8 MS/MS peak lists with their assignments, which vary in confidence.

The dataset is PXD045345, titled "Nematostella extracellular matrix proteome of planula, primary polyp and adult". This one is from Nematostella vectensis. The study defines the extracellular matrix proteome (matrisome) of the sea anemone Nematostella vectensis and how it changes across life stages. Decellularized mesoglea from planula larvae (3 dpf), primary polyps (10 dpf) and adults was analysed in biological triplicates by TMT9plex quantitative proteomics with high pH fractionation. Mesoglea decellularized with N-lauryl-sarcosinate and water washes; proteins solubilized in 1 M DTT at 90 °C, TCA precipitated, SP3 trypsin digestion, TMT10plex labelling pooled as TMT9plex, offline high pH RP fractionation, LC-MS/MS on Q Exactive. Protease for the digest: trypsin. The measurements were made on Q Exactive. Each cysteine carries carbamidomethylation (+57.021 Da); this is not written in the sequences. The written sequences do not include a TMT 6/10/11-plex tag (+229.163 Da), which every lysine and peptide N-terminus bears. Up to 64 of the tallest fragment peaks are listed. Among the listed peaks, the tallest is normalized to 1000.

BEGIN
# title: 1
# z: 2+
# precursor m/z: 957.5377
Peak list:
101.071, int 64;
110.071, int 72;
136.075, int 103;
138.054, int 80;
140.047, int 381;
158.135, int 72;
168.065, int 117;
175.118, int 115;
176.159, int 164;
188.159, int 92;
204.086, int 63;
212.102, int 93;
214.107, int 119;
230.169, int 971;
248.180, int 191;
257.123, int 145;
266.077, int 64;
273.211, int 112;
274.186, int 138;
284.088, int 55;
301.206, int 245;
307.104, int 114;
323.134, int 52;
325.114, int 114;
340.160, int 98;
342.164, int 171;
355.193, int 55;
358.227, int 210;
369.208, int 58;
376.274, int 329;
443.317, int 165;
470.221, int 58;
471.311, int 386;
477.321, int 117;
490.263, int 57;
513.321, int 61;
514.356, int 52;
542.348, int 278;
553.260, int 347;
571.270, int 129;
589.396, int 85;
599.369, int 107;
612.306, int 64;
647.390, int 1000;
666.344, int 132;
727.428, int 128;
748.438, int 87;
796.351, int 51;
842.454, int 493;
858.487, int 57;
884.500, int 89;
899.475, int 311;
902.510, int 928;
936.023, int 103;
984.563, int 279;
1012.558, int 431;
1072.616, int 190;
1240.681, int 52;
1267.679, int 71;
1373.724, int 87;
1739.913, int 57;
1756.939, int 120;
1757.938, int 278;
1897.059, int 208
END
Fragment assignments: y1 (376.274), y2 (477.321), y4 (647.390), y5 (748.438), y7 (902.510), y9 (1072.616), b1 (301.206), b2 (358.227), b3 (471.311), b4 (542.348), b5 (599.369), b6 (727.428), b7 (842.454), b8 (899.475), b9 (1012.558), b12 (1267.679), y7-H2O (884.500), a1 (273.211), a3 (443.317), a4 (514.356), a9 (984.563), internal AGQ (257.123), immonium Q (101.071), cleaved tag (230.169)
Sequences that fit:
1) AGLAGQDGLPGTP(ox)GTK, leaning, 75%

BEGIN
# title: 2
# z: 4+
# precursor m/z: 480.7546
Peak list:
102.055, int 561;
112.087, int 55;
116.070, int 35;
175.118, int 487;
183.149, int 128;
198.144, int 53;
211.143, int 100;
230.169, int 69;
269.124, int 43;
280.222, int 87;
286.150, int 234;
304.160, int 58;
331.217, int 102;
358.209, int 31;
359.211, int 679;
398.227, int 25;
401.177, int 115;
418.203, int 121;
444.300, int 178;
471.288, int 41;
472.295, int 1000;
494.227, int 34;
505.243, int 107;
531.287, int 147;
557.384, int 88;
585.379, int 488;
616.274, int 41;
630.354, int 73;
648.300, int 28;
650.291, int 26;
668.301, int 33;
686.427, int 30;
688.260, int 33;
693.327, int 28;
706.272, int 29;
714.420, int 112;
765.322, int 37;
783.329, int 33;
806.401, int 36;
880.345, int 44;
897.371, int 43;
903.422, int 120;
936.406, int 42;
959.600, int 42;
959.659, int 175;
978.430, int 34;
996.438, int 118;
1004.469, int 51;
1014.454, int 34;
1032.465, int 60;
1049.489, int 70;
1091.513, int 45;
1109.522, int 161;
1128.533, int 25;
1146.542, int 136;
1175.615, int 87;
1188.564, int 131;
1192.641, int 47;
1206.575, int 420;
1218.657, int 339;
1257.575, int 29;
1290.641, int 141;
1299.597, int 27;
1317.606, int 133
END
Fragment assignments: y1 (175.118), y2 (304.160), y3 (418.203), y4 (531.287), y5 (630.354), y6 (783.329), y7 (897.371), y8 (996.438), y9 (1109.522), y10 (1206.575), b1 (359.211), b2 (472.295), b3 (585.379), b4 (714.420), b9 (1290.641), y2-H2O (286.150), y3-NH3 (401.177), y6-H2O (765.322), y7-NH3 (880.345), y8-H2O (978.430), y9-H2O (1091.513), y10-H2O (1188.564), y11-H2O (1317.606), a1 (331.217), a2 (444.300), a3 (557.384), a4 (686.427), internal PL-CO (183.149), internal PL (211.143), immonium E (102.055), immonium R-NH3 (112.087), cleaved tag (230.169)
Sequences that fit:
1) ELLEPLVNDVLNER with a calcium ion in place of two protons (+37.947 Da) (unlocalised), fairly confident, 90%

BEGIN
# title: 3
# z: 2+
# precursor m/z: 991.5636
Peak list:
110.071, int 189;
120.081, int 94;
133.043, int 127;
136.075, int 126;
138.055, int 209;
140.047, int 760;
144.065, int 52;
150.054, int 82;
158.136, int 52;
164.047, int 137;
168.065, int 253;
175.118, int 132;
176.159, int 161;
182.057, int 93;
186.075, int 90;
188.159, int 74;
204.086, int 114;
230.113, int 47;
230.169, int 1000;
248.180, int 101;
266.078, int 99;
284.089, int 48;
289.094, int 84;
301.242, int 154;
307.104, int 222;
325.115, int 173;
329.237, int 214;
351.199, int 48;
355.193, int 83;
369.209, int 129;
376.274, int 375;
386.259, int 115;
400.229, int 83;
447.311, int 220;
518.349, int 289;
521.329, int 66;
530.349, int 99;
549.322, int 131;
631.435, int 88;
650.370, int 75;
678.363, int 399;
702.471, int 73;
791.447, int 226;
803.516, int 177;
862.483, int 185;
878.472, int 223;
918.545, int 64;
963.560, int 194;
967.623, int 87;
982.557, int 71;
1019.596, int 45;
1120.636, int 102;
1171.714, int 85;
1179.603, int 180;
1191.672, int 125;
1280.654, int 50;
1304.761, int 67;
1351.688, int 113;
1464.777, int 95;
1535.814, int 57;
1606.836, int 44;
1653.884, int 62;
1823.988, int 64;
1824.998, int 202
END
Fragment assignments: y1 (376.274), y2 (447.311), y3 (518.349), y4 (631.435), y5 (702.471), y6 (803.516), y7 (918.545), y8 (1019.596), y9 (1120.636), y10 (1191.672), y11 (1304.761), y14 (1653.884), b1 (329.237), b2 (386.259), b3 (549.322), b4 (678.363), b5 (791.447), b6 (862.483), b9 (1179.603), b10 (1280.654), b11 (1351.688), b12 (1464.777), b13 (1535.814), b14 (1606.836), a1 (301.242), a3 (521.329), a4 (650.370), precursor-H2O^2 (982.557), immonium Y (136.075), cleaved tag (230.169)
Sequences that fit:
1) VGYEIATTDTAIAAK, confident, 99%

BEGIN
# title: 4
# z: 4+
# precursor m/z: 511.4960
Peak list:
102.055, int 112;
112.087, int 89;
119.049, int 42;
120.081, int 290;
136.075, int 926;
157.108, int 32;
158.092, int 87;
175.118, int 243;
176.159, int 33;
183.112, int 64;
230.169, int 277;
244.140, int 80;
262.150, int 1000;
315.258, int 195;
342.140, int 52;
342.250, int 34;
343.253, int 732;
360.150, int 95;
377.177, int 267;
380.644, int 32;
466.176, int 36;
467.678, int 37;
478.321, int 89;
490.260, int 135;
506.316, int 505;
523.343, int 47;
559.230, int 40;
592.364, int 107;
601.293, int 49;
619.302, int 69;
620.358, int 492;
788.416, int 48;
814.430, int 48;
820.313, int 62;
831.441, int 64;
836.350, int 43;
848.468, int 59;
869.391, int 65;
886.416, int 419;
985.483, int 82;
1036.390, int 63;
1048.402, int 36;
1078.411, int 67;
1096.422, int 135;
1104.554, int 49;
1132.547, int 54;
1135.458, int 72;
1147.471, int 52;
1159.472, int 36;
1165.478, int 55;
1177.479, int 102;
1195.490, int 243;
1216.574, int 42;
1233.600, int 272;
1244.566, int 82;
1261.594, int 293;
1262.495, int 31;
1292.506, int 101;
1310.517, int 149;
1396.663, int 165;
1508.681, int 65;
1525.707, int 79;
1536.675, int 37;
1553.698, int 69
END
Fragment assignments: y1 (175.118), y2 (262.150), y3 (377.177), y4 (490.260), y5 (619.302), y10 (1310.517), b1 (343.253), b2 (506.316), b3 (620.358), b5 (886.416), b6 (985.483), b7 (1132.547), b8 (1261.594), b10 (1553.698), y1-H2O (157.108), y1-NH3 (158.092), y2-H2O (244.140), y3-NH3 (360.150), y5-H2O (601.293), y10-H2O (1292.506), b5-NH3 (869.391), b8-NH3 (1244.566), b10-NH3 (1536.675), a1 (315.258), a2 (478.321), a3 (592.364), a7 (1104.554), a8 (1233.600), a10 (1525.707), immonium E (102.055), immonium R-NH3 (112.087), immonium F (120.081), immonium Y (136.075), cleaved tag (230.169)
Sequences that fit:
1) LYNLDVFEYELDSR with a calcium ion in place of two protons (+37.947 Da) (unlocalised), fairly confident, 90%

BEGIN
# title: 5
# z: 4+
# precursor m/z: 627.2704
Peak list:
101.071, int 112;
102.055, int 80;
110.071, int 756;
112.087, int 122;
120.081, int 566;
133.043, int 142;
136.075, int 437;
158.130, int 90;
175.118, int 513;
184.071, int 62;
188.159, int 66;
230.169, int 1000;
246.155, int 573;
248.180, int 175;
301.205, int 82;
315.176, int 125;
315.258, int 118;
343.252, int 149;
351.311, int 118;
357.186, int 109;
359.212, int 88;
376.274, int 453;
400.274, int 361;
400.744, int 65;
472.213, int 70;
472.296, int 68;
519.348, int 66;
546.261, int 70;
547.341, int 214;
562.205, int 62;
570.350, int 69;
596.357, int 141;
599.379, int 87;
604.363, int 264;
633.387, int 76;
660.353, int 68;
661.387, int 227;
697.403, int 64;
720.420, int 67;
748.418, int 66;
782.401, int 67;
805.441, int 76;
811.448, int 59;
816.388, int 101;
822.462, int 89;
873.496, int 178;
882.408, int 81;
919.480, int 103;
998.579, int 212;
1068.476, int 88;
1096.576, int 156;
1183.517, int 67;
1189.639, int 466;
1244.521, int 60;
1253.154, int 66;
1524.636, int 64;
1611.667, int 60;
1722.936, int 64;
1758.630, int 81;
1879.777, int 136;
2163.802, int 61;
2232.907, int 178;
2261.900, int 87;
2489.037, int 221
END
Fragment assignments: y1 (175.118), y2 (246.155), y16 (1758.630), y21 (2163.802), b1 (343.252), b2 (400.274), b3 (547.341), b4 (604.363), b5 (661.387), b6 (748.418), b7 (805.441), b8 (919.480), a1 (315.258), a3 (519.348), a5 (633.387), a6 (720.420), immonium Q (101.071), immonium R-NH3 (112.087), immonium F (120.081), immonium C(cam) (133.043), immonium Y (136.075), cleaved tag (230.169)
Sequences that fit:
1) IGFGGSGNYCGQSSYSAGNEAR and a calcium ion in place of two protons (+37.947 Da), position not fixed by the fragments, tentative, 40%

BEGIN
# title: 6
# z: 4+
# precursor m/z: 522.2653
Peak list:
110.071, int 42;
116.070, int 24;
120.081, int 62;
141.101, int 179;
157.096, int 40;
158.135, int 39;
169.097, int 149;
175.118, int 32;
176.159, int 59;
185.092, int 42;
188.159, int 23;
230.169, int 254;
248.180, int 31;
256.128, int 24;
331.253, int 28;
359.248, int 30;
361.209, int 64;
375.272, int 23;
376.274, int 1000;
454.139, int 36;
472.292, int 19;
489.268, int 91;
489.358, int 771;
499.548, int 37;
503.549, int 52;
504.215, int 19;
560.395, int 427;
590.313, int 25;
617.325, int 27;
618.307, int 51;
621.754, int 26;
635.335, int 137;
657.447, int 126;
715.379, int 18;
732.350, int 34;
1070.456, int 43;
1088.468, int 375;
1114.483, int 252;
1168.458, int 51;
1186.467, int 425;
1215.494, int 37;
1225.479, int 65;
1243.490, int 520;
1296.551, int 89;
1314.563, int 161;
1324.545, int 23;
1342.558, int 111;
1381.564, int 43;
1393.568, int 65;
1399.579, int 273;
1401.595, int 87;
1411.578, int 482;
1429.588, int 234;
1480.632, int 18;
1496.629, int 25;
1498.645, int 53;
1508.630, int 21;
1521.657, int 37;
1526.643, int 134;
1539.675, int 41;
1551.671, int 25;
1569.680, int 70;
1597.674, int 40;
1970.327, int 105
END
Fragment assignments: y1 (376.274), y2 (489.358), y3 (560.395), y4 (657.447), b1 (361.209), b2 (489.268), b3 (618.307), b4 (732.350), b8 (1186.467), b9 (1243.490), b10 (1342.558), b11 (1429.588), b12 (1526.643), b13 (1597.674), y1-NH3 (359.248), b8-H2O (1168.458), b9-H2O (1225.479), b10-H2O (1324.545), b11-H2O (1411.578), b12-H2O (1508.630), a3 (590.313), a9 (1215.494), a10 (1314.563), a11 (1401.595), a12 (1498.645), a13 (1569.680), internal PA-CO (141.101), internal GV (157.096), internal PA (169.097), internal SP (185.092), internal SPA (256.128), immonium F (120.081), cleaved tag (230.169)
Sequences that fit:
1) MQENFGPDGVSPALK and a calcium ion in place of two protons (+37.947 Da), position not fixed by the fragments, fairly confident, 90%

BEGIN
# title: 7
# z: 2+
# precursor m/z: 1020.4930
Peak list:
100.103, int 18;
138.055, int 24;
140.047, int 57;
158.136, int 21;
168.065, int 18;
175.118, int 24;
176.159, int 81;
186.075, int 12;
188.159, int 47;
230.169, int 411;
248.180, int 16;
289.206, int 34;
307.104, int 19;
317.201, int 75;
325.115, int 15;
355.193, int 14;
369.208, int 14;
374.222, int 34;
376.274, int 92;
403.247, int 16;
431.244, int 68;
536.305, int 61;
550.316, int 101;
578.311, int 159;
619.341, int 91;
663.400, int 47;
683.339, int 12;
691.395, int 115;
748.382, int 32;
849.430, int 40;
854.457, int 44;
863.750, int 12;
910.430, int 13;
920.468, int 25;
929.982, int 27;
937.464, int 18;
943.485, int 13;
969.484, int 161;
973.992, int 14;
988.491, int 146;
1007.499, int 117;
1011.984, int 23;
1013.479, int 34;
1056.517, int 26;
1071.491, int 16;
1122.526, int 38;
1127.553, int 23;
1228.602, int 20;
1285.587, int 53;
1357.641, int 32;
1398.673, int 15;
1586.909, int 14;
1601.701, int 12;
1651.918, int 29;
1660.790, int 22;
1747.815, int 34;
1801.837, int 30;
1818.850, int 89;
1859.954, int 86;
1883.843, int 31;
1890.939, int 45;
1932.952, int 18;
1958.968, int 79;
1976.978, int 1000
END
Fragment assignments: y1 (376.274), y2 (536.305), y3 (683.339), y7 (1071.491), b1 (317.201), b2 (374.222), b3 (431.244), b4 (578.311), b5 (691.395), b6 (854.457), b7 (969.484), b8 (1056.517), b9 (1127.553), b10 (1228.602), b11 (1357.641), y3-CH4SO (619.341), y4-CH4SO (748.382), y5-CH4SO (849.430), y6-CH4SO (920.468), y7-CH4SO (1007.499), y8-CH4SO (1122.526), y9-CH4SO (1285.587), y10-CH4SO (1398.673), a1 (289.206), a3 (403.247), a4 (550.316), a5 (663.400), precursor-CH4SO^2 (988.491), precursor-NH3^2 (1011.984), cleaved tag (230.169)
Sequences that fit:
1) SGGFIYDSATEM(ox)CK, confident, 99%

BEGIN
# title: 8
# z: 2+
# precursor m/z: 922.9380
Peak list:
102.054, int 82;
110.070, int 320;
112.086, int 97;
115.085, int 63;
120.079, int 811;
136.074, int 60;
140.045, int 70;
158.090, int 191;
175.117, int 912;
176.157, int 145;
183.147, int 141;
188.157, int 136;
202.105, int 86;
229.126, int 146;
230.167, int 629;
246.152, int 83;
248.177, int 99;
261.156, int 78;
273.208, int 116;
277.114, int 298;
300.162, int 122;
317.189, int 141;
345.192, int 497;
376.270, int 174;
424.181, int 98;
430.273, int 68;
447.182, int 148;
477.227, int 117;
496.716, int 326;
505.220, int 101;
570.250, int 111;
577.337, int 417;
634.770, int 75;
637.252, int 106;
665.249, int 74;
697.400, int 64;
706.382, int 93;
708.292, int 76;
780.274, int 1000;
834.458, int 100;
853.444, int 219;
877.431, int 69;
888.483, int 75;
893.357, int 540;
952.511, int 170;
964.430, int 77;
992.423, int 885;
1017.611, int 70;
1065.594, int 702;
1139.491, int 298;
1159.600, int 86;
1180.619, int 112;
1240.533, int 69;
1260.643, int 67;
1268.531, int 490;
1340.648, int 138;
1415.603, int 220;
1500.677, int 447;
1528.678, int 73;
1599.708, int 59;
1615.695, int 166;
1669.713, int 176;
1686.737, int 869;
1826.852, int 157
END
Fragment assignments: y1 (175.117), y2 (246.152), y3 (317.189), y4 (430.273), y5 (577.337), y6 (706.382), y7 (853.444), y8 (952.511), y9 (1065.594), y10 (1180.619), y11 (1340.648), y12 (1500.677), b1 (345.192), b2 (505.220), b3 (665.249), b4 (780.274), b5 (893.357), b6 (992.423), b7 (1139.491), b8 (1268.531), b9 (1415.603), b10 (1528.678), b11 (1599.708), y1-NH3 (158.090), y2-NH3 (229.126), y3-NH3 (300.162), a2 (477.227), a3 (637.252), a6 (964.430), a8 (1240.533), internal FL (261.156), internal FE (277.114), internal FEF (424.181), immonium E (102.054), immonium R-NH3 (112.086), immonium F (120.079), cleaved tag (230.167)
Sequences that fit:
1) DCCDLVFEFLAAR, fairly confident, 90%